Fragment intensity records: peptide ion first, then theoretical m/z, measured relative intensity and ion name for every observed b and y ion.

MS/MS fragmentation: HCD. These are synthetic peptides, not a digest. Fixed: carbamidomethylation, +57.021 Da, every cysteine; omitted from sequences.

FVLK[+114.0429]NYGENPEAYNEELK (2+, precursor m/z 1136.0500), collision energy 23
[1669.734,36] <y14>,
[1639.775,14] <b13>,
[1555.691,24] <y13>,
[1476.712,15] <b12>,
[1405.675,14] <b11>,
[1392.628,61] <y12>,
[1206.564,42] <y10>,
[1179.579,55] <b9>,
[1092.521,100] <y9>,
[1065.536,32] <b8>,
[1062.997,18] <b17(2+)>,
[1012.982,78] <y16(2+)>,
[1006.455,7] <b16(2+)>,
[956.440,58] <y15(2+)>,
[936.494,8] <b7>,
[879.472,37] <b6>,
[866.425,22] <y7>,
[795.388,30] <y6>,
[716.409,25] <b5>,
[632.325,32] <y5>,
[602.366,36] <b4>,
[518.282,7] <y4>,
[389.239,7] <y3>,
[260.197,10] <y2>,
[247.144,12] <b2>,
[147.113,6] <y1>

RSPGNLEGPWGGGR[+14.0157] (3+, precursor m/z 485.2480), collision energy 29
[829.395,24] <y8>,
[811.406,72] <b8>,
[754.384,66] <b7>,
[700.353,95] <y7>,
[649.318,3] <y13(2+)>,
[643.331,57] <y6>,
[625.342,63] <b6>,
[547.773,2] <b10(2+)>,
[546.278,67] <y5>,
[512.258,100] <b5>,
[406.206,2] <b8(2+)>,
[398.215,8] <b4>,
[377.696,5] <b7(2+)>,
[360.199,92] <y4>,
[350.680,26] <y7(2+)>,
[322.169,74] <y6(2+)>,
[313.174,13] <b6(2+)>,
[303.178,17] <y3>,
[256.632,5] <b5(2+)>,
[244.140,7] <b2>,
[189.135,3] <y1>

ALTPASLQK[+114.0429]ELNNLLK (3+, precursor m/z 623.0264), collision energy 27
[1413.806,1] <y11>,
[1213.690,2] <y9>,
[1085.631,4] <y8>,
[843.493,13] <y7>,
[841.975,46] <y14(2+)>,
[791.452,100] <y13(2+)>,
[782.441,4] <b8>,
[742.925,7] <y12(2+)>,
[714.451,9] <y6>,
[707.407,7] <y11(2+)>,
[663.891,2] <y10(2+)>,
[607.349,2] <y9(2+)>,
[601.367,8] <y5>,
[543.319,6] <y8(2+)>,
[487.324,3] <y4>,
[373.281,1] <y3>,
[286.176,21] <b3>,
[260.197,5] <y2>,
[185.128,37] <b2>,
[147.113,6] <y1>

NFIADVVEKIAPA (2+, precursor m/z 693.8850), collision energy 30
[1200.662,16] <b11>,
[1129.625,7] <b10>,
[1125.651,4] <y11>,
[1016.541,3] <b9>,
[1012.567,7] <y10>,
[941.530,5] <y9>,
[888.446,6] <b8>,
[759.404,6] <b7>,
[727.435,6] <y7>,
[660.335,8] <b6>,
[628.366,6] <y6>,
[561.267,6] <b5>,
[508.774,2] <b9(2+)>,
[499.324,3] <y5>,
[446.240,4] <b4>,
[375.203,30] <b3>,
[371.229,2] <y4>,
[262.119,31] <b2>,
[258.145,14] <y3>,
[187.108,100] <y2>

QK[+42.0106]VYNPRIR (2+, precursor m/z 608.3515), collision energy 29
[1041.584,44] <b8>,
[917.532,57] <y7>,
[818.463,45] <y6>,
[544.322,36] <y8(2+)>,
[541.357,17] <y4>,
[398.240,15] <b3>,
[299.171,59] <b2>,
[175.119,100] <y1>

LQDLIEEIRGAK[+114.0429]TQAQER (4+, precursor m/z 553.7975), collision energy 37
[1102.560,4] <y9>,
[986.016,3] <y16(2+)>,
[928.503,7] <y15(2+)>,
[871.961,51] <y14(2+)>,
[815.419,100] <y13(2+)>,
[750.898,29] <y12(2+)>,
[732.363,11] <y6>,
[686.376,24] <y11(2+)>,
[629.834,4] <y10(2+)>,
[503.257,22] <y4>,
[470.261,2] <b4>,
[432.220,7] <y3>,
[357.177,13] <b3>,
[304.162,3] <y2>,
[242.150,13] <b2>,
[175.119,11] <y1>

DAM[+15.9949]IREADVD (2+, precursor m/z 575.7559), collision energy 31
[1017.467,9] <b9>,
[964.440,5] <y8>,
[918.399,100] <b8>,
[817.405,10] <y7>,
[803.372,14] <b7>,
[732.334,16] <b6>,
[704.321,11] <y6>,
[603.292,6] <b5>,
[509.237,1] <b9(2+)>,
[459.703,21] <b8(2+)>,
[447.191,1] <b4>,
[402.189,7] <b7(2+)>,
[366.671,9] <b6(2+)>,
[334.107,16] <b3>,
[233.113,14] <y2>,
[187.071,11] <b2>,
[134.045,22] <y1>

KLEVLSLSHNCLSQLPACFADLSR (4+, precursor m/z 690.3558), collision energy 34
[1481.778,3] <b13>,
[1394.746,3] <b12>,
[1121.631,4] <b10>,
[1036.488,100] <y9>,
[1007.588,5] <b9>,
[939.435,44] <y8>,
[910.490,3] <b16(2+)>,
[868.398,71] <y7>,
[861.964,23] <b15(2+)>,
[805.422,48] <b14(2+)>,
[783.497,5] <b7>,
[741.393,33] <b13(2+)>,
[708.367,71] <y6>,
[697.877,30] <b12(2+)>,
[682.835,3] <y12(2+)>,
[670.413,5] <b6>,
[641.335,52] <b11(2+)>,
[583.381,12] <b5>,
[575.290,4] <y10(2+)>,
[561.299,77] <y5>,
[518.748,47] <y9(2+)>,
[504.298,2] <b9(2+)>,
[490.262,33] <y4>,
[470.297,11] <b4>,
[434.703,8] <y7(2+)>,
[427.892,3] <b11(3+)>,
[375.235,56] <y3>,
[371.229,9] <b3>,
[354.687,2] <y6(2+)>,
[262.151,12] <y2>,
[242.186,7] <b2>,
[175.119,24] <y1>

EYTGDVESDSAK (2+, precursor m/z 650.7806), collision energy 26
[1171.511,1] <y11>,
[1008.448,91] <y10>,
[907.400,81] <y9>,
[850.379,35] <y8>,
[735.352,58] <y7>,
[665.278,2] <b6>,
[636.284,100] <y6>,
[586.259,8] <y11(2+)>,
[566.209,3] <b5>,
[507.241,51] <y5>,
[504.728,54] <y10(2+)>,
[454.204,1] <y9(2+)>,
[420.209,10] <y4>,
[394.161,7] <b3>,
[368.180,2] <y7(2+)>,
[305.182,13] <y3>,
[293.113,36] <b2>,
[218.150,5] <y2>,
[147.113,6] <y1>

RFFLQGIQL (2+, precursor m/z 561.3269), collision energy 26
[990.552,19] <b8>,
[862.493,100] <b7>,
[749.409,72] <b6>,
[692.388,35] <b5>,
[564.329,14] <b4>,
[558.325,3] <y5>,
[495.780,5] <b8(2+)>,
[451.245,5] <b3>,
[431.750,10] <b7(2+)>,
[430.266,2] <y4>,
[375.208,25] <b6(2+)>,
[373.245,2] <y3>,
[346.698,7] <b5(2+)>,
[304.177,2] <b2>,
[260.160,36] <y2>,
[132.102,9] <y1>

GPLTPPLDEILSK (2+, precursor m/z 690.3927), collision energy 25
[1225.704,3] <y11>,
[1112.620,12] <y10>,
[1011.572,100] <y9>,
[914.519,6] <y8>,
[589.356,1] <y5>,
[556.814,8] <y10(2+)>,
[506.290,33] <y9(2+)>,
[466.266,2] <b5>,
[369.213,64] <b4>,
[347.229,1] <y3>,
[268.166,15] <b3>,
[234.145,2] <y2>,
[155.081,13] <b2>

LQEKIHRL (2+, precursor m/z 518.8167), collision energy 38
[923.542,12] <y7>,
[795.484,100] <y6>,
[666.441,51] <y5>,
[538.346,38] <y4>,
[462.275,17] <y7(2+)>,
[453.269,29] <b7(2+)>,
[425.262,57] <y3>,
[288.203,16] <y2>,
[242.150,26] <b2>

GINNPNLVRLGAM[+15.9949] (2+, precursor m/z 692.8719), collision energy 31
[1219.691,4] <b12>,
[1214.631,5] <y11>,
[1148.653,3] <b11>,
[1100.588,12] <y10>,
[1091.632,3] <b10>,
[986.545,100] <y9>,
[978.548,6] <b9>,
[889.492,19] <y8>,
[822.447,1] <b8>,
[775.449,17] <y7>,
[723.378,3] <b7>,
[662.365,44] <y6>,
[563.297,49] <y5>,
[550.798,5] <y10(2+)>,
[496.251,2] <b5>,
[493.776,48] <y9(2+)>,
[407.196,12] <y4>,
[399.199,12] <b4>,
[294.112,9] <y3>,
[285.156,20] <b3>,
[237.090,11] <y2>,
[171.113,15] <b2>,
[166.053,26] <y1>

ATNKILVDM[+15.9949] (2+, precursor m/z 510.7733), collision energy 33
[949.502,5] <y8>,
[855.493,8] <b8>,
[848.455,20] <y7>,
[740.466,13] <b7>,
[734.412,9] <y6>,
[641.398,24] <b6>,
[606.317,3] <y5>,
[528.314,40] <b5>,
[493.233,9] <y4>,
[415.230,15] <b4>,
[380.149,11] <y3>,
[287.135,4] <b3>,
[281.080,100] <y2>,
[173.092,18] <b2>,
[166.053,66] <y1>